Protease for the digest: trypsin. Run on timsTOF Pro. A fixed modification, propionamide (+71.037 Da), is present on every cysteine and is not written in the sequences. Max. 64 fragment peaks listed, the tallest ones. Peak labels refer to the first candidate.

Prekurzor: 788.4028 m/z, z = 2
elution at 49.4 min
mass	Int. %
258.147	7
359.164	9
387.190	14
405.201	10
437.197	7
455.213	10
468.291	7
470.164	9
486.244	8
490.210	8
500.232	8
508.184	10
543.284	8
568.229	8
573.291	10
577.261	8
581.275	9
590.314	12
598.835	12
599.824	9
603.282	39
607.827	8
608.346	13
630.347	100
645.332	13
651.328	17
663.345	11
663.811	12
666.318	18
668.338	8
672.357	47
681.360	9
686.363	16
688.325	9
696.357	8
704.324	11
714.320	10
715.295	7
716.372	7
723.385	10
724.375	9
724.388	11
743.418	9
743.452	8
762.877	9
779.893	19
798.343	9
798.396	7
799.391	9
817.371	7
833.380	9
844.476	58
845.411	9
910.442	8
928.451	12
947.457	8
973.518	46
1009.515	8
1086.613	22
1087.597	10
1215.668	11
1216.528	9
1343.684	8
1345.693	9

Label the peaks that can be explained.
| m/z | ion |
|---|---|
| 405.201 | y3 +EEK |
| 630.347 | y5 +PK |
| 743.418 | y6 +I |
| 844.476 | y7 +T |
| 973.518 | y8 +E |
| 1086.613 | y9 +L |
| 607.827 | y10++ +Q |
| 1343.684 | y11 +E |
| 672.357 | y11++ |
| 603.282 | b5 |
| 833.380 | b7 +ET |
| 258.147 | y2-H2O |
| 387.190 | y3-H2O |
| 598.835 | y10-H2O++ |
| 663.345 | y11-H2O++ |
| 714.320 | b6-H2O |
| 715.295 | b6-NH3 |
| 928.451 | b8-H2O |
| 779.893 | p-NH3++ |

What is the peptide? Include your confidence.
1. MTEQLETIPKEEK - confident, 99%

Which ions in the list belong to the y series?
y3, y5, y6, y7, y8, y9, y10 and y11.

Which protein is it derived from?
Microtubule-associated protein 2 (MAP2, P11137), residues 1400 to 1412.